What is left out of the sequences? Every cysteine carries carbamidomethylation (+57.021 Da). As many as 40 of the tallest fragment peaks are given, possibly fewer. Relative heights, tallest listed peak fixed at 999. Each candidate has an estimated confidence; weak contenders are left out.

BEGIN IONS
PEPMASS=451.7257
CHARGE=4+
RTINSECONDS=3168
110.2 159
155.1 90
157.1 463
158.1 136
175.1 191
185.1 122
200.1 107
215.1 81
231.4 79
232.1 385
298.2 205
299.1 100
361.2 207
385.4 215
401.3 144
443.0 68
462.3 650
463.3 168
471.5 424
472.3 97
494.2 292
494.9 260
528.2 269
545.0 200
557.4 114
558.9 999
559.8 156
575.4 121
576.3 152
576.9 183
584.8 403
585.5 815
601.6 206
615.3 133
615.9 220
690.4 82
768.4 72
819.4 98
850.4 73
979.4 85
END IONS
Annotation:
175.1 y1+
232.1 y2+
361.2 y3+
462.3 y4+
231.4 y4++
575.4 y5+
298.2 b2+
185.1 b3++
494.2 b8++
558.9 b9++
157.1 y1-H2O+
215.1 y2-NH3+
557.4 y5-H2O+
615.3 b5+ or b10++
463.3 y4+ M+1
Possible peptides:
1. HCAVFRTDELLTEGR (prob. 99%)
Mods: only the fixed ones
Calculated mass: 1802.8734 Da
Error: +0.2 ppm
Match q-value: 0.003
Precursor neutral mass: 1802.874 Da
Order taken from the database: H1-C2, V4-D8

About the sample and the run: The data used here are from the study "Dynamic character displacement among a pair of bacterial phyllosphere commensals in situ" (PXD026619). The study's record names Rhizobium sp. Leaf68 and Sphingomonas sp. Leaf257. Proteolysis was carried out with trypsin. Fragmentation was carried out by HCD, with Orbitrap Fusion as the instrument. Expect fragment mass errors of up to 0.5 m/z.